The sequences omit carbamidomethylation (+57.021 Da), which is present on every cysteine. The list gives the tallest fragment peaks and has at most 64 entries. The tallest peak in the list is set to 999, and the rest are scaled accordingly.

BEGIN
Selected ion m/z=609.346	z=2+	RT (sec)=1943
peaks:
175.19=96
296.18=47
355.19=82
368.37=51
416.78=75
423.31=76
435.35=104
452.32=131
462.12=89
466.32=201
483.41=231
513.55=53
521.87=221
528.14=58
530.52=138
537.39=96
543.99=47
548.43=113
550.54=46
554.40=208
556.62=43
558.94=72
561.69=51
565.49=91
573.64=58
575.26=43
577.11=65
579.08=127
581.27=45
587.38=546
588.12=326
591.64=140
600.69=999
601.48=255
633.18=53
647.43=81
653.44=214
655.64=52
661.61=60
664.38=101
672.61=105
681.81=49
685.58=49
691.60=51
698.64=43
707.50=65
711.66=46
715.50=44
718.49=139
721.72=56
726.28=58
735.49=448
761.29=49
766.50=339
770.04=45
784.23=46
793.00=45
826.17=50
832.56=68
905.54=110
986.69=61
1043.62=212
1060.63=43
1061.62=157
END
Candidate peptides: {"TGHRIVAPPGGR": 0.99}
Chemical formula: C52H88N20O14; Calculated monoisotopic mass: 1216.6789 Da; Share of listed intensity explained: 56%; Bond coverage: 10 of 11; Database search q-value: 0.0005; Protein: Dihydropyrimidinase-related protein 1 isoform X1 (CRMP1, A0ABM5GHC8); Protein positions: 668-679; Taxon: Pogona vitticeps; Observed mass: 1216.677 Da; Stretches of unproven order: P9-G10
Peak annotations: 175.19 = y1, 296.18 = b3, 435.35 = b4-NH3, 452.32 = b4, 462.12 = y9++, 466.32 = y5-NH3, 483.41 = y5, 530.52 = y10++, 537.39 = a5, 548.43 = b5-NH3, 554.40 = y6, 558.94 = y11++, 565.49 = b5, 600.69 = prec-H2O++, 647.43 = b6-NH3, 653.44 = y7, 664.38 = b6, 707.50 = a7, 718.49 = b7-NH3, 735.49 = b7, 766.50 = y8, 832.56 = b8, 905.54 = y9-NH3, 986.69 = b10, 1043.62 = b11

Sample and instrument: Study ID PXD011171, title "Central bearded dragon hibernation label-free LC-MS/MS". Derived from Pogona vitticeps. Digestion of the proteins employed trypsin. Measurements were performed with Orbitrap Fusion Lumos as the instrument. Expect fragment mass errors of up to 0.5 m/z.